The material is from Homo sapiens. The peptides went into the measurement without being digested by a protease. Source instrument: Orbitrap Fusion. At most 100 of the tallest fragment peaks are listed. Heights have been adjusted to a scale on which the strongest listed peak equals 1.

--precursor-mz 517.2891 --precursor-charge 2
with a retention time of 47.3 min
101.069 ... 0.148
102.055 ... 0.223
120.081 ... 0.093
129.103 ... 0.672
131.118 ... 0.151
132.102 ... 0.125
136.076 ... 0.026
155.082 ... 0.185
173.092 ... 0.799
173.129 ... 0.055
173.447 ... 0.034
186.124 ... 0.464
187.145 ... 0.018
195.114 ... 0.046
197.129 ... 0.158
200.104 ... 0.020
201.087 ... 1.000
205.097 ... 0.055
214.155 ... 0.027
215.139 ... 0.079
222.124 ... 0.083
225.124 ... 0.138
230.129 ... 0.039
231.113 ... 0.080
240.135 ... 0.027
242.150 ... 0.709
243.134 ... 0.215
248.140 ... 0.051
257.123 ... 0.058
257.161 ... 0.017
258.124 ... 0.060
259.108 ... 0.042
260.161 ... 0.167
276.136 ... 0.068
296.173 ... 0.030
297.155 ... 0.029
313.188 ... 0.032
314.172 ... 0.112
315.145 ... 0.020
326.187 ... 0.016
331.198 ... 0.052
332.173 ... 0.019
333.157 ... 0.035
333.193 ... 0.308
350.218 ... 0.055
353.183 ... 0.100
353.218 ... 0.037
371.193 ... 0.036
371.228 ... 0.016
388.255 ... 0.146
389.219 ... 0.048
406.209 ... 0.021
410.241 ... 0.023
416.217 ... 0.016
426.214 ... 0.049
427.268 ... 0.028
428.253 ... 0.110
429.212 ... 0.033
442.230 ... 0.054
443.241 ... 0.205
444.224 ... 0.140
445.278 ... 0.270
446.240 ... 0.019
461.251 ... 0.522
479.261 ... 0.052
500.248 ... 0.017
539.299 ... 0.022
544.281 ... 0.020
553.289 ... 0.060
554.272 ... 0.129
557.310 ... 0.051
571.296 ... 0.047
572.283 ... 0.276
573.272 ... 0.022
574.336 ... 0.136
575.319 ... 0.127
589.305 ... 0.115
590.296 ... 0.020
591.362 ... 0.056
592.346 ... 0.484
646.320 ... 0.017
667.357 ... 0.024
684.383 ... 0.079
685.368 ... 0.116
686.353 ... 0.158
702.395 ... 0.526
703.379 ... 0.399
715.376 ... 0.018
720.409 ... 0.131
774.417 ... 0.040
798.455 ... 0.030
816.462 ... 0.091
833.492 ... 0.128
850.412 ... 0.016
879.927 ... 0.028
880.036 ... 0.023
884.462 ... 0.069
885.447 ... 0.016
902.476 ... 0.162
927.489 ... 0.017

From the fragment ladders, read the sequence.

For the precursor at m/z 517.2891 in charge state 2+, the neutral mass is 1032.564 Da.

The y ions, taken from the C-terminus, build up from water plus a proton (19.018):
y1 132.102: +113.084 = L/I
y2 260.161: +128.059 = Q
y3 388.255: +128.094 = K
y4 445.278: +57.023 = G
y5 592.346: +147.068 = F
y6 720.409: +128.063 = Q
y7 833.492: +113.083 = L/I
End of the y ladder to MH+: 200.08 = a gap consistent with A + E, or C + P

The b series is read from the N-terminus and starts from a proton (1.007):
b2 201.087: +200.080 = a gap consistent with A + E, or C + P
b3 314.172: +113.085 = L/I
b4 442.230: +128.058 = Q
b5 589.305: +147.075 = F
b6 646.320: +57.015 = G
b7 774.417: +128.097 = K
b8 902.476: +128.059 = Q
How far from the last b ion to MH+ minus water? 113.08 = L/I

What the steps support is [gap 200.080]LQFGKQL; they leave the rest open. Leu and Ile weigh the same, so both are written L.

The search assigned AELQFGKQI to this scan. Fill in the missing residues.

200.080: AE, 200.080 by calculation
Total: 1032.560 Da calculated, 1032.564 Da from the precursor.

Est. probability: 0.99
Assignments: 201.087 (b2), 173.092 (a2), 242.150 (y2-H2O), 461.251 (internal-QFGK), 592.346 (y5), 703.379 (y6-NH3), 333.193 (internal-FGK), 445.278 (y4), 102.055 (imm E), 243.134 (y2-NH3), 260.161 (y2), 902.476 (b8), 388.255 (y3), 720.409 (y6), 833.492 (y7), 575.319 (y5-NH3), 132.102 (y1), 589.305 (b5), 314.172 (b3), 428.253 (y4-NH3), 353.183 (internal-ELQ-H2O), 120.081 (imm F), 816.462 (y7-NH3), 884.462 (b8-H2O), 442.230 (b4), 389.219 (internal-LQF), 774.417 (b7), 371.193 (internal-ELQ), 333.157 (internal-QFG), 427.268 (y4-H2O), 446.240 (internal-LQFG), 646.320 (b6), 885.447 (b8-NH3), 371.228 (y3-NH3)